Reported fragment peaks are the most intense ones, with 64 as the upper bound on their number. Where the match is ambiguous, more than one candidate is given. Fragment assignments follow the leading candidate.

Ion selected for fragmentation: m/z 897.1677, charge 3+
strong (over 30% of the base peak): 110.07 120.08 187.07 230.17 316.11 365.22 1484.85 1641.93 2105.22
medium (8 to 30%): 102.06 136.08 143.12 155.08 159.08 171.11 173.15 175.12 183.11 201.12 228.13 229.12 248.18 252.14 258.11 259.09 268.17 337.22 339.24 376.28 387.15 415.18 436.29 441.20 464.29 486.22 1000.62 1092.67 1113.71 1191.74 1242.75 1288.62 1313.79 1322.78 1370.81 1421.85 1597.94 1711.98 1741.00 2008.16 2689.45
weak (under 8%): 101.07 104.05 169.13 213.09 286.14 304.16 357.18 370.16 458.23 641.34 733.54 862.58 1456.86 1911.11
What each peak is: 230.17 is tag ion, 2105.22 is y15, 187.07 is b2, 316.11 is b3, 1641.93 is y10, 365.22 is internal-AVPP, 1322.78 is y7, 376.28 is y1, 268.17 is internal-AVP, 136.08 is immonium Y, 2008.16 is y14, 102.06 is immonium E, 1092.67 is y5, 486.22 is b5, 464.29 is internal-PPGLV, 1421.85 is y8, 159.08 is a2, 252.14 is internal-PPG, 415.18 is b4, 1741.00 is y11, 1191.74 is y6, 104.05 is immonium M, 862.58 is y3, 458.23 is a5, 733.54 is y2, 1911.11 is y13
Best match: GEEVAVPPGLVGYVMVTEEK(+229.16)K(+229.16)
Conf.: firm
Not ruled out: n/a
Monoisotopic mass: 2688.4814 Da; Cleavages seen: 16 of 20; Protein's organism: Homo sapiens; Observed mass: 2688.481 Da; Residues the ladder does not order: G1-E2, G9-L10, G12-Y13, T17-E18

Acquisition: Origin (species): Homo sapiens. Sample conditions: strain: iPSC line with NKX2-1 GFP and SFTPC tdTomato reporters; material: iPSC-derived alveolar epithelial type 2 cells; genotype: doxycycline-inducible KRAS G12D in AAVS1; extract: whole proteome; tmt mix: doxycycline vs vehicle. Digestion was done with trypsin. The experiment used Q Exactive HF-X as its mass spectrometer. Fragment peaks have been charge-reduced to 1+ wherever their charge could be determined.